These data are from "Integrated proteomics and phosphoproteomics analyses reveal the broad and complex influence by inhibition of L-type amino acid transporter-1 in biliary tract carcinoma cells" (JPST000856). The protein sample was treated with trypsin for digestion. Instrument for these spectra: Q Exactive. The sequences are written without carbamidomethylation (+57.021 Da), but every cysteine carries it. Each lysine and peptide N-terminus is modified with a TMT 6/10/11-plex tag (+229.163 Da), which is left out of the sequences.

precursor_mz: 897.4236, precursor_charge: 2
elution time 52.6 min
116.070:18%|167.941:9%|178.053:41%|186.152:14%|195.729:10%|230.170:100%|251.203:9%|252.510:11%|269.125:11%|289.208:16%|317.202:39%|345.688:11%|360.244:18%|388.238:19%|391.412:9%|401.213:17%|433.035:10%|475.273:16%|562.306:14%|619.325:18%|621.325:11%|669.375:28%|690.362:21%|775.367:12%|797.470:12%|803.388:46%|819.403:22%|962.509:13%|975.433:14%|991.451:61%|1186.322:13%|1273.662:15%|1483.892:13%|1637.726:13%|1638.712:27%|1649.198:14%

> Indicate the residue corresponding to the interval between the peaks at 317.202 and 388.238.
The step is 71.036; alanine (A) has residue mass 71.037 and matches it.

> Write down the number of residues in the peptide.
16 residues in total.

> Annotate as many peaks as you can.
116.070 -> y1+ +P; 401.213 -> y3+ +RE; 803.388 -> y7+; 975.433 -> y9+ +GD; 317.202 -> b1+ +S; 388.238 -> b2+ +A; 475.273 -> b3+ +S; 562.306 -> b4+ +S; 619.325 -> b5+ +G; 690.362 -> b6+ +A; 819.403 -> b7+ +E; 991.451 -> b9+ +GD; 775.367 -> b14++; 289.208 -> a1+; 360.244 -> a2+; 230.170 -> intact tag

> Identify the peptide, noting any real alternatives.
SASSGAEGDVSSEREP (confidence 99%)

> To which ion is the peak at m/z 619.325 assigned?
You are looking at b5+ at m/z 619.325, which corresponds to the first 5 residues (SASSG), charge 1+.